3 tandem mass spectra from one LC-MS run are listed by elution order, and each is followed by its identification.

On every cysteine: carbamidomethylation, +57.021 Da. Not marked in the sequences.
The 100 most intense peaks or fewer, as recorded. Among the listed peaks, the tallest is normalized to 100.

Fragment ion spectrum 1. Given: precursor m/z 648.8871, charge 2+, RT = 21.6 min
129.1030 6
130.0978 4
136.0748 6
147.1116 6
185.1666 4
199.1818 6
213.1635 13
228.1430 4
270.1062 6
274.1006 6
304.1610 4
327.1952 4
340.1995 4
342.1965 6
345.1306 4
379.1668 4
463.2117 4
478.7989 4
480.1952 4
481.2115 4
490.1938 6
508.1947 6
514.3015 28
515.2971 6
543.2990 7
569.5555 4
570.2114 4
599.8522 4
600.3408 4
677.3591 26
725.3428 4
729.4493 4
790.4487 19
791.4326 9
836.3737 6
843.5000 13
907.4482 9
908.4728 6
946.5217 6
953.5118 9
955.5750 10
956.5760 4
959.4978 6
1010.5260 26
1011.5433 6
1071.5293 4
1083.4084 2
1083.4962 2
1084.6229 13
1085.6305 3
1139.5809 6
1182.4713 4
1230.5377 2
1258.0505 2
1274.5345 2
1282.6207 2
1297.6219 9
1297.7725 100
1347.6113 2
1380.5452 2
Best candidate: VLEINIKPGWK
Probability correct: 0.90
Stretches of unproven order: V1-L2, I4-W10
Peak identities: 213.1635 = b2; 1084.6229 = y9; 955.5750 = y8; 129.1030 = y1-H2O; 147.1116 = y1; 342.1965 = b3; 185.1666 = a2; 956.5760 = y8 iso1; 1085.6305 = y9 iso1

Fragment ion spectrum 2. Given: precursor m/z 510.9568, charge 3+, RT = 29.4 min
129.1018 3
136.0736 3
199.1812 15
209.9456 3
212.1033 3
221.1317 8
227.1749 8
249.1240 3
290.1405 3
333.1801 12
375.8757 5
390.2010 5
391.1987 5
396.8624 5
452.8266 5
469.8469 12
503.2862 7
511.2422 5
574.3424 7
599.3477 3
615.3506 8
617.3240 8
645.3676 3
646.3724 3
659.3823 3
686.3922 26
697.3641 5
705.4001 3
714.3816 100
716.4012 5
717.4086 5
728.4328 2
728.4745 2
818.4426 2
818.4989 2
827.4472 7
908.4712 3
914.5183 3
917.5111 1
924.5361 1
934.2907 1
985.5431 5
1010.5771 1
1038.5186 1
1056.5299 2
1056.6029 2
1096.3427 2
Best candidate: LITFAASLPNIGEGK
Probability correct: 0.99
Stretches of unproven order: T3-A5, A6-S7, E13-K15
Peak identities: 714.3816 = y7; 686.3922 = b7-H2O; 199.1812 = a2; 333.1801 = y3; 221.1317 = internal TF-CO; 617.3240 = y6; 227.1749 = b2; 503.2862 = y5; 827.4472 = y8; 390.2010 = y4; 391.1987 = internal TFAA; 697.3641 = y7-NH3; 985.5431 = y10; 129.1018 = y1-H2O; 212.1033 = internal PN; 249.1240 = internal TF; 599.3477 = b6-H2O; 914.5183 = b9; 1010.5771 = b10-H2O

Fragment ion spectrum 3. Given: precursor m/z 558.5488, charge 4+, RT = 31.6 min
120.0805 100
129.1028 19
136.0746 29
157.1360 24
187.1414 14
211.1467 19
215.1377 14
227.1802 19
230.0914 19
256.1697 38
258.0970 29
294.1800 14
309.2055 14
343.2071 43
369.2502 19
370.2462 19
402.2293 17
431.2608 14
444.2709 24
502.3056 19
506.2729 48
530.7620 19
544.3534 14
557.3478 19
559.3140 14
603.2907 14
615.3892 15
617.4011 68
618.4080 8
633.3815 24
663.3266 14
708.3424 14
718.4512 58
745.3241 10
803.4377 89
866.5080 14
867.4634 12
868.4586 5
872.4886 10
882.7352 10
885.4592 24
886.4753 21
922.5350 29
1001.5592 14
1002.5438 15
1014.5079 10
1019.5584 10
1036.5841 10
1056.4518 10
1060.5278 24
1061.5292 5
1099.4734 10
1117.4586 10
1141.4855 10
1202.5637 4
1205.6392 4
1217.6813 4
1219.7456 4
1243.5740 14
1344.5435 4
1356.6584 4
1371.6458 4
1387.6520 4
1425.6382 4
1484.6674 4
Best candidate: ILKEEGAGSFYNGFTPILFK
Probability correct: 0.90
Stretches of unproven order: I1-S9, F10-Y11, G13-F14, P16-L18, F19-K20
Peak identities: 120.0805 = imm F; 617.4011 = y5; 718.4512 = y6; 136.0746 = imm Y; 922.5350 = y8; 885.4592 = b9; 129.1028 = y1-H2O; 294.1800 = y2; 309.2055 = y5 2+; 867.4634 = b9-H2O; 1014.5079 = b10-H2O; 1019.5584 = y9-NH3; 1036.5841 = y9; 618.4080 = y5 iso1

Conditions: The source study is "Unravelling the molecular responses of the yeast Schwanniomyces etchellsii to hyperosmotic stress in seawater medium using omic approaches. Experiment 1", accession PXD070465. Sample details: organism: Schwanniomyces etchellsii; strain: CECT 11406; material: yeast cells. Digest: trypsin. Run on TripleTOF 6600+.